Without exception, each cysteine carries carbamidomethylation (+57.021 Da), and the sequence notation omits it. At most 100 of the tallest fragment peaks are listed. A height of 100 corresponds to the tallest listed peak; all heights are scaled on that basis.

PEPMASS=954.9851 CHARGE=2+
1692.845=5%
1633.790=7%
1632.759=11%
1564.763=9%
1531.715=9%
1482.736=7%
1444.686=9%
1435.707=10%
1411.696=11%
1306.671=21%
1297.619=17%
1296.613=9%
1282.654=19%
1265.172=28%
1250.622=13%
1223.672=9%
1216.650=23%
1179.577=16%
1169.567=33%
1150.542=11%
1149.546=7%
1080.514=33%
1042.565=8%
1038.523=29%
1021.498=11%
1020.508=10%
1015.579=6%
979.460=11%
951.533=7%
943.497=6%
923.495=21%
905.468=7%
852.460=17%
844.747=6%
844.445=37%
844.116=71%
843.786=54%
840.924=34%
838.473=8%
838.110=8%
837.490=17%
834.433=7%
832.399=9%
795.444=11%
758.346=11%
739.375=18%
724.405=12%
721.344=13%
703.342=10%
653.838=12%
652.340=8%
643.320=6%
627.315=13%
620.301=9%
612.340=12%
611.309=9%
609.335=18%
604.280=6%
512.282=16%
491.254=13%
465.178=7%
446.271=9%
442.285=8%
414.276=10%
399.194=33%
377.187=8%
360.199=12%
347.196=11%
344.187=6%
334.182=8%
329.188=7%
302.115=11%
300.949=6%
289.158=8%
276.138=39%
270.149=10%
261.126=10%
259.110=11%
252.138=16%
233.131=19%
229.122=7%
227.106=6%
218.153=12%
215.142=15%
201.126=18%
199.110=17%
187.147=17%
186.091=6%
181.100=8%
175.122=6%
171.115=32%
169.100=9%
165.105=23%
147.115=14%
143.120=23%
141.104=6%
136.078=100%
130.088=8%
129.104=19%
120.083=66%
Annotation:
136.078 Y immonium
840.924 y16^2
399.194 int. PTAE
1169.567 y11
1038.523 y10
923.495 y9
129.104 y1-H2O
1282.654 y12
201.126 a2
609.335 y5
512.282 int. PTAEL
252.138 int. PTA-H2O
147.115 y1
491.254 int. VYVE
218.153 y2
347.196 y3
1021.498 y10-NH3
1411.696 y13
270.149 int. PTA
1020.508 y10-H2O
446.271 y4
130.088 y1-NH3
329.188 y3-H2O
1482.736 y14
229.122 b2
643.320 int. PTAELM
Top candidate: DIPTAELMDGASVYVEAK 0.98
PTMs: none; Elemental formula: C83H133N19O30S; Calculated mass: 1907.9186 Da; Error: +19.4 ppm; Explained intensity: 32%; Bonds covered: 12 of 17; Order not fixed by the main ion series: D1-I2, P3-T4, G10-V13
Apparently also in the isolation window: TLEEGQAVTFEVEDGQR/2 at m/z 954.47, with y1 175.122, b2 215.142, b3 344.187, y5 604.280, y6 703.342, y8 979.460, y9 1080.514, y10 1179.577, y11 1250.622, y13 1435.707

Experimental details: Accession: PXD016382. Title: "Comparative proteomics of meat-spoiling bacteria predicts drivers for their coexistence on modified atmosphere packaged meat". Recorded for this sample: material: bacterial cells; medium: meat simulation medium; time: exponential growth phase. The protease used was trypsin. The fragmentation method was HCD, and the measurements were made on Q Exactive HF-X.